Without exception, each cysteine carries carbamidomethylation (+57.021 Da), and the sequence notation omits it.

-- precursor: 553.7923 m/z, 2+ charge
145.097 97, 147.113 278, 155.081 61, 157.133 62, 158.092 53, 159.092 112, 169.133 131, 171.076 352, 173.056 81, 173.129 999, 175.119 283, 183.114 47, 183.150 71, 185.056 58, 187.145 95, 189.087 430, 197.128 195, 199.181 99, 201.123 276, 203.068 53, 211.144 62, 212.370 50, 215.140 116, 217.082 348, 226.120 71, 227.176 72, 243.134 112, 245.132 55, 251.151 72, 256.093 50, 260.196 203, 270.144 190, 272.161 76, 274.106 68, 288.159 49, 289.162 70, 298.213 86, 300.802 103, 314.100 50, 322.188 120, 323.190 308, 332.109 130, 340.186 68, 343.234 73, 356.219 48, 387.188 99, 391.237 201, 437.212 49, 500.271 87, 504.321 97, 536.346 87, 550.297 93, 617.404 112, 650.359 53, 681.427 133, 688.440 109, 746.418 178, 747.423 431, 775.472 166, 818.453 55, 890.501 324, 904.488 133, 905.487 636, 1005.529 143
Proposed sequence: TDDSALLMLK 99%
Error: +1.0 ppm
Explained intensity: 29%
Bond coverage: 9 of 9
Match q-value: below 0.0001
Source protein: Hepcidin (Hamp, Q99MH3)
Protein positions: 46-55
Taxon: Rattus norvegicus
Order not shown by the fragments: none
Ions assigned: 147.113 [y1] | 189.087 [a2] | 217.082 [b2] | 260.196 [y2] | 272.161 [internal-SAL] | 298.213 [internal-ALL] | 314.100 [b3-H2O] | 332.109 [b3] | 387.188 [internal-DSAL] | 391.237 [y3] | 504.321 [y4] | 617.404 [y5] | 688.440 [y6] | 775.472 [y7] | 890.501 [y8] | 1005.529 [y9]
Probable co-eluting peptide: SISAPVIFDR (2+, m/z 552.81): 175.119 [y1] | 201.123 [b2] | 437.212 [y3] | 550.297 [y4] | 746.418 [y6] | 904.488 [y8]

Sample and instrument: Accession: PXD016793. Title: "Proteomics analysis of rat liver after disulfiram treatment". Derived from Rattus norvegicus. The sample: strain: Sprague-Dawley; material: liver; treatment: none (standard diet alone); dose: 0 mg/kg body weight; medium: standard diet; time: 12 weeks. Enzymatic digestion was performed using trypsin. The mass spectrometer used was Q Exactive, with HCD as the fragmentation method.